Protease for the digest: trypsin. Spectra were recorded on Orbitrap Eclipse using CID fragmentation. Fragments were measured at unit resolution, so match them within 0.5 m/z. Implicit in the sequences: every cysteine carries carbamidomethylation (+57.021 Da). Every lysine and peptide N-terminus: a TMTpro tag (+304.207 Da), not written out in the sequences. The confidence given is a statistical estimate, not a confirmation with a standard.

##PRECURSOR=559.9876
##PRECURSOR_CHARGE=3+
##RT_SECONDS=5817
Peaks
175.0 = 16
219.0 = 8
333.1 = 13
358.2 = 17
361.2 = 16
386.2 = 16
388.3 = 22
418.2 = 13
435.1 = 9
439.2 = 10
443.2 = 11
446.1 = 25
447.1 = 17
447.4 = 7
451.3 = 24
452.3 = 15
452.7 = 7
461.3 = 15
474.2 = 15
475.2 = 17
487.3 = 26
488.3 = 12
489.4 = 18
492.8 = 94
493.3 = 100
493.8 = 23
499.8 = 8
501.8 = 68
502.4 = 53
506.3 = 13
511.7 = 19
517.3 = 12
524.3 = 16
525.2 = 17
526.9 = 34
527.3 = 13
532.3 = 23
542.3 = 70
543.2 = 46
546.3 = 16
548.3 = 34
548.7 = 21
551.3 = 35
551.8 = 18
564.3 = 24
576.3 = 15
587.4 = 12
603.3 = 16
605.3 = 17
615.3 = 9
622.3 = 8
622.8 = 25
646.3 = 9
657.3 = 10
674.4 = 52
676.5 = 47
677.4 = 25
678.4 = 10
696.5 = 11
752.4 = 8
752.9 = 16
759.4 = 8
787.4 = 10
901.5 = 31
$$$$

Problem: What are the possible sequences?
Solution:
* AAEPETVLGAFLR | 99%

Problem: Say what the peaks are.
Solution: 175.0 [y(1)] | 388.3 [y(7)++] | 418.2 [y(3)-NH3] | 435.1 [y(3)] | 452.7 [b(6)++] | 492.8 [b(7)-H2O++] | 501.8 [b(7)++] | 506.3 [y(4)] | 546.3 [y(5)-NH3] | 548.3 [a(3)] | 551.8 [y(10)++] | 576.3 [b(3)] | 622.3 [b(10)++] | 676.5 [y(6)] | 677.4 [y(6) isotope] | 752.4 [b(12)++]

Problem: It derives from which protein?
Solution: Tetratricopeptide repeat protein (J4032_33620, A0ABY3WUH3), residues 391 to 403 (shared; other genes: 1).